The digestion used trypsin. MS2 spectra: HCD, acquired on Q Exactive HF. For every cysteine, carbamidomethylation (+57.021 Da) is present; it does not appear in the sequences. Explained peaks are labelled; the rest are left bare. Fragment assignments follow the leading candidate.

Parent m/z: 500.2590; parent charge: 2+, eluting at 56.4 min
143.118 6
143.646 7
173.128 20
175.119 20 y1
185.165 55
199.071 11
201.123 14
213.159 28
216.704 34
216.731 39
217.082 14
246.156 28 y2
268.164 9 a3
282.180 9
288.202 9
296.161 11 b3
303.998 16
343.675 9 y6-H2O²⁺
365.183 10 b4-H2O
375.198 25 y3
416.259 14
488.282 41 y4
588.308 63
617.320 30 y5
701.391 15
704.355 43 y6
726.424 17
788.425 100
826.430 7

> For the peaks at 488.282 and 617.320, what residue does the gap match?
With a residue mass of 129.043, glutamate (E) matches the gap of 129.038.

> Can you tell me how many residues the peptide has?
The peptide is 9 residues long.

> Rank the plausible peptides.
[Gln->pyro-Glu]-QALSEIEAR, very high
Probably co-isolated: VLSIGDGIAR [z=2] - b2 = 213.16; y4 = 416.26; y6 = 588.31; y7 = 701.39; y8 = 788.43